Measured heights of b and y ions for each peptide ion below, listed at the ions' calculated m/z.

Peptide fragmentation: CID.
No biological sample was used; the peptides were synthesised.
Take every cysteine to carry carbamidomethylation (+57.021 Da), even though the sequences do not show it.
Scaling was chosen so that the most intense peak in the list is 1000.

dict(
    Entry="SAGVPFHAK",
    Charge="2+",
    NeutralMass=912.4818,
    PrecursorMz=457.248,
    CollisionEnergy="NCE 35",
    mz_array=[147.113,159.076,216.098,218.150,300.169,315.166,349.703,355.209,378.214,384.195,412.219,413.732,502.277,559.287,599.330,696.346,698.398,755.420,767.383,826.457],
    intensity_array=[4,34,117,6,39,266,5,7,104,2,4,14,8,3,1000,13,16,149,12,1],
    ion=["y1+","b2+","b3+","y2+","y5++","b4+","y6++","y3+","y7++","b8++","b5+","y8++","y4+","b6+","y5+","b7+","y6+","y7+","b8+","y8+"]
)

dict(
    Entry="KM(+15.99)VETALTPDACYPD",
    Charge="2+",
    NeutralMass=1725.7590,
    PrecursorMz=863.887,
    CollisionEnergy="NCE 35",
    mz_array=[276.138,375.206,394.161,395.212,494.263,504.249,551.776,554.192,587.295,605.296,625.229,667.310,676.333,740.256,748.842,789.417,797.368,837.308,890.465,938.356,987.518,1051.440,1102.545,1122.477,1173.582,1223.525,1333.613,1352.568,1451.636,1496.676,1598.671],
    intensity_array=[1,6,65,14,2,92,6,24,11,32,23,27,69,148,96,527,83,1000,812,524,10,62,41,46,57,30,96,11,3,396,1],
    ion=["b2+","b3+","y3+","b7++","b9++","b4+","b10++","y4+","b11++","b5+","y5+","b12++","b6+","y6+","b13++","b7+","b14++","y7+","b8+","y8+","b9+","y9+","b10+","y10+","b11+","y11+","b12+","y12+","y13+","b13+","y14+"]
)

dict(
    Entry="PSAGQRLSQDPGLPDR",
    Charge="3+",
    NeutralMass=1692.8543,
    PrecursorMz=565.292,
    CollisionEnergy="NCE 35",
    mz_array=[175.119,185.092,194.103,256.129,279.156,290.146,299.159,313.151,327.682,355.701,385.196,387.199,399.217,441.209,449.225,463.246,492.741,500.283,520.760,549.283,557.304,569.286,597.310,597.797,627.333,654.339,654.357,691.363,702.865,710.394,719.873,755.392,760.379,769.384,797.426,798.908,897.442,925.485,984.474,1040.512,1097.559,1194.586,1307.670],
    intensity_array=[31,25,1,12,2,2,4,9,103,15,16,106,19,7,19,36,11,37,1000,17,122,2,45,45,23,808,808,37,10,33,162,503,70,37,16,445,11,27,7,78,1,1,1],
    ion=["y1+","b2+","y3++","b3+","y5++","y2+","b6++","b4+","y6++","b7++","y7++","y3+","b8++","b5+","y8++","b9++","y9++","y4+","b10++","y10++","y5+","b11++","b6+","b12++","y11++","b13++","y6+","y12++","b14++","b7+","y13++","y14++","b15++","y7+","b8+","y15++","y8+","b9+","y9+","b10+","y10+","b12+","b13+"]
)

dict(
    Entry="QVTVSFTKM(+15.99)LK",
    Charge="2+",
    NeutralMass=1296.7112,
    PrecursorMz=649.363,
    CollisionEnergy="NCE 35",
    mz_array=[228.134,260.197,329.182,392.225,407.232,428.250,435.741,446.250,485.276,515.282,519.768,535.799,576.310,585.334,636.375,662.351,763.398,783.443,870.475,891.493,969.544,1038.529,1070.591,1151.613,1169.660],
    intensity_array=[103,57,73,82,151,61,159,17,107,36,36,465,304,150,231,30,43,332,1000,79,252,40,862,196,94],
    ion=["b2+","y2+","b3+","y6++","y3+","b4+","y7++","b8++","y8++","b5+","b9++","y9++","b10++","y10++","y5+","b6+","b7+","y6+","y7+","b8+","y8+","b9+","y9+","b10+","y10+"]
)

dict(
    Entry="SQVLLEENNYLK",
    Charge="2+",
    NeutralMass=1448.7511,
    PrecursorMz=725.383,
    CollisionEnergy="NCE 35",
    mz_array=[216.098,260.197,315.166,423.260,428.250,455.219,511.761,537.303,541.334,568.303,617.838,651.346,670.377,681.867,780.389,799.420,909.431,913.463,1022.515,1027.505,1135.599,1190.569,1234.668,1303.653],
    intensity_array=[124,52,259,107,225,3,2,71,362,20,122,242,207,10,473,119,1000,61,707,73,623,149,404,259],
    ion=["b2+","y2+","b3+","y3+","b4+","y7++","y8++","y4+","b5+","y9++","y10++","y5+","b6+","y11++","y6+","b7+","y7+","b8+","y8+","b9+","y9+","b10+","y10+","b11+"]
)

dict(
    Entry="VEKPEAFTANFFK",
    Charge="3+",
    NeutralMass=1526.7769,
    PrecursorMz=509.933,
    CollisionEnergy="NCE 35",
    mz_array=[147.113,147.594,221.128,229.118,278.150,292.158,294.181,313.668,327.676,357.213,364.192,401.211,437.727,441.250,451.735,454.266,473.245,487.253,537.766,544.275,555.293,583.309,586.293,617.809,626.330,650.340,654.346,691.343,714.862,727.377,801.414,874.446,902.462,945.483,973.499,1074.526,1087.542,1171.578],
    intensity_array=[14,14,13,256,15,5,52,62,156,23,387,471,399,84,293,14,37,97,6,33,431,87,50,49,799,994,413,53,657,1000,283,99,37,12,2,4,6,17],
    ion=["y1+","y2++","y3++","b2+","y4++","b5++","y2+","y5++","b6++","b3+","y6++","b7++","y7++","y3+","b8++","b4+","y8++","b9++","y9++","b10++","y4+","b5+","y10++","b11++","y5+","y11++","b6+","b12++","y12++","y6+","b7+","y7+","b8+","y8+","b9+","y9+","b10+","y10+"]
)

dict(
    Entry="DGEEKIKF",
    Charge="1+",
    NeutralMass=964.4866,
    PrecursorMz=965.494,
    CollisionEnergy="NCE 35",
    mz_array=[294.181,302.098,407.265,431.141,535.360,559.236,664.403,672.320,793.445,800.415,850.467],
    intensity_array=[7,18,11,154,53,173,88,1000,15,365,420],
    ion=["y2+","b3+","y3+","b4+","y4+","b5+","y5+","b6+","y6+","b7+","y7+"]
)

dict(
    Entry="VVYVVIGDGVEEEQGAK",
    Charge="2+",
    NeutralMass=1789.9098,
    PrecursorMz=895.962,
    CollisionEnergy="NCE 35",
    mz_array=[275.171,362.207,403.230,445.217,461.276,531.241,532.273,560.344,616.294,661.315,665.828,673.428,715.362,730.450,790.358,796.894,845.477,846.428,889.426,902.498,946.448,1001.567,1061.475,1118.496,1130.609,1231.580,1259.652,1330.649,1388.694,1429.717,1516.753,1573.774,1592.780,1644.812,1691.849],
    intensity_array=[28,102,47,4,194,2,133,283,18,190,11,353,34,163,391,153,160,45,32,48,304,284,305,1000,140,450,100,194,78,35,110,20,6,80,1],
    ion=["y3+","b3+","y4+","y8++","b4+","y10++","y5+","b5+","y12++","y6+","y13++","b6+","y14++","b7+","y7+","y15++","b8+","y16++","y8+","b9+","y9+","b10+","y10+","y11+","b11+","y12+","b12+","y13+","b13+","y14+","b14+","b15+","y15+","b16+","y16+"]
)